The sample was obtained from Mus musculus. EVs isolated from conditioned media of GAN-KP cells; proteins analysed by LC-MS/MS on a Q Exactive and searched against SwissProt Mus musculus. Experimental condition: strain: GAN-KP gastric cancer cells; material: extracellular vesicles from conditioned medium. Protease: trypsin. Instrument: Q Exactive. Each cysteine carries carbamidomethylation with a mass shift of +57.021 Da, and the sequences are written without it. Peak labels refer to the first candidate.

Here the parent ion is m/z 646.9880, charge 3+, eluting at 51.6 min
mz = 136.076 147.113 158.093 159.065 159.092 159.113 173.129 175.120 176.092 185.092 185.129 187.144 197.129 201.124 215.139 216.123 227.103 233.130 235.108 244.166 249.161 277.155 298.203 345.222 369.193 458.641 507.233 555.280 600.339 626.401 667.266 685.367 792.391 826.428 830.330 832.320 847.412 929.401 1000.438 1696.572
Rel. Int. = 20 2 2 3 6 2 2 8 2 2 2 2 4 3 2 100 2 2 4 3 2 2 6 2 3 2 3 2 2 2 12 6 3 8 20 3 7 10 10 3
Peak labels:
- y6, 830.33
- imm Y, 136.08
- y5, 667.27
- y7, 929.40
- y8, 1000.44
- y1, 175.12
- b8, 826.43
- y4, 507.23
- b5, 555.28
- y1-NH3, 158.09
Call: QISPELSALAVYCCATR
Confidence: 99%
Chemical formula: C82H135N23O27S2
Monoisotopic mass: 1937.9339 Da
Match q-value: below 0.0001
Protein: 1-phosphatidylinositol 4,5-bisphosphate phosphodiesterase delta-3 (Plcd3, Q8K2J0)
Location: 519-535
Neutral mass: 1937.942 Da
Order not shown by the fragments: Q1-E5, L6-A8, C14-T16